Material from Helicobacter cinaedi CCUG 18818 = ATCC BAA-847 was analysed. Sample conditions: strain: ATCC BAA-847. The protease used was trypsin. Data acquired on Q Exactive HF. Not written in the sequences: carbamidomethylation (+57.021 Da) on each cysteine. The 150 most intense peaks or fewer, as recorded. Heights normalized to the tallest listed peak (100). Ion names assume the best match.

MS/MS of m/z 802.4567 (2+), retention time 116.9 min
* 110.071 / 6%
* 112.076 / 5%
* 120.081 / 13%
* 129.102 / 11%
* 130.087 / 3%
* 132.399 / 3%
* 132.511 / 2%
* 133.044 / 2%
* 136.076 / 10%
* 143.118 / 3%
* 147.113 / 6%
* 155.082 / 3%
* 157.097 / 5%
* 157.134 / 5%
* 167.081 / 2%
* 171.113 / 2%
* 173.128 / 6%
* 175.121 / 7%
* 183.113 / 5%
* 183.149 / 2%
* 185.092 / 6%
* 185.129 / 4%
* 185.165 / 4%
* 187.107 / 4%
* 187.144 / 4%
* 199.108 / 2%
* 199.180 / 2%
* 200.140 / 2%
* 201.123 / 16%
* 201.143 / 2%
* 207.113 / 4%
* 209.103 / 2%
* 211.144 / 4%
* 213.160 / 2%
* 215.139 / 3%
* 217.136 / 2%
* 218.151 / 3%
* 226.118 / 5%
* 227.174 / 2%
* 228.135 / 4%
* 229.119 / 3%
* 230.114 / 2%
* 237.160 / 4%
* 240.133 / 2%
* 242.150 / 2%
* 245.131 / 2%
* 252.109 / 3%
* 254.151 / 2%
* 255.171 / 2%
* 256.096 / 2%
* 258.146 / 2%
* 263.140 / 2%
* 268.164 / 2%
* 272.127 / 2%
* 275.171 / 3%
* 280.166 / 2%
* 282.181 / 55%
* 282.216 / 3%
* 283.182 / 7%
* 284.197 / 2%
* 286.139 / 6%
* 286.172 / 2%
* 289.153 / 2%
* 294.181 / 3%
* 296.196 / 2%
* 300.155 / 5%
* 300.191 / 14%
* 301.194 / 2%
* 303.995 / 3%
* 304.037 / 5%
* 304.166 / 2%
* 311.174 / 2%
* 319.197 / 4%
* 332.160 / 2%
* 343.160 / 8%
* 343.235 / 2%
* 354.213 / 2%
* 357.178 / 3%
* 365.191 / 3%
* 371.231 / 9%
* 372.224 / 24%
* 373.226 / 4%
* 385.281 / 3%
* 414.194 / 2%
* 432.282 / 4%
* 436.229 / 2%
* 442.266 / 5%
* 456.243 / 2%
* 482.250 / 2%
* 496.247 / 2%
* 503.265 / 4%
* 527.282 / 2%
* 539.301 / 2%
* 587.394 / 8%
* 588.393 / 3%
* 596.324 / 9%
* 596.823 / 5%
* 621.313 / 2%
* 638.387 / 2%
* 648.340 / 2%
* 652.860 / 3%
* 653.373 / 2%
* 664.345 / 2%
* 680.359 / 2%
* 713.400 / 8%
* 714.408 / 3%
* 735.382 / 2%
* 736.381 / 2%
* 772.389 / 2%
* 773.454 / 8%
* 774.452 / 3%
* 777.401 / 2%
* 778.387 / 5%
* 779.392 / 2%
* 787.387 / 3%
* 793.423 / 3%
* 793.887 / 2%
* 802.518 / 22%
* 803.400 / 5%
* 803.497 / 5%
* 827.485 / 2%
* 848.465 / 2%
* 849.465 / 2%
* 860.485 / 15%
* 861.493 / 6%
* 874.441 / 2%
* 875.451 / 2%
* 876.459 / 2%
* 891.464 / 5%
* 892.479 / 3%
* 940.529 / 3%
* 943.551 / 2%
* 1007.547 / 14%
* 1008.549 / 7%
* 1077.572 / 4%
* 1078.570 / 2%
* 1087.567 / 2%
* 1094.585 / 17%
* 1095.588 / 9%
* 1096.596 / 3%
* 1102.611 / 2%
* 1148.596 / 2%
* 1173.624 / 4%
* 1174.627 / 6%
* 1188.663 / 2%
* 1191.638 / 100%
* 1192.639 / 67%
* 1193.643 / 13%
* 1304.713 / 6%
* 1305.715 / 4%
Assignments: 175.121 [y1 +R], 587.394 [y5], 773.454 [y7 +GE], 860.485 [y8 +S], 1007.547 [y9 +F], 1094.585 [y10 +S], 1191.638 [y11 +P], 596.324 [y11++], 1304.713 [y12 +L], 652.860 [y12++], 201.123 [b2 +LS], 300.191 [b3 +V], 1077.572 [y10-NH3], 1173.624 [y11-H2O], 1174.627 [y11-NH3], 183.113 [b2-H2O], 282.181 [b3-H2O], 173.128 [a2], 157.097 [internal PS-CO], 167.081 [internal PS-H2O], 183.149 [internal LP-CO], 185.092 [internal PS], 185.165 [internal VL-CO], 187.107 [internal SV], 211.144 [internal LP], 213.160 [internal VL], 332.160 [internal PSF], 120.081 [imm. F], 283.182 [b3-H2O iso1], 301.194 [b3 iso1], 588.393 [y5 iso1], 596.823 [y11++ iso1], 774.452 [y7 iso1], 861.493 [y8 iso1], 1008.549 [y9 iso1], 1078.570 [y10-NH3 iso1], 1095.588 [y10 iso1], 1096.596 [y10 iso2], 1192.639 [y11 iso1], 1193.643 [y11 iso2], 1305.715 [y12 iso1]
First choice: LSVLPSFSGESLVLR
Reliability: 0.99
Chemical formula: C73H122N18O22
Calculated monoisotopic mass: 1602.8981 Da
Explained intensity: 56%
Cleavages seen: 9 of 14
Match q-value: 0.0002
Protein match: General secretion pathway protein E (gspE, A0AAI8MPU4)
Position in protein: 206-220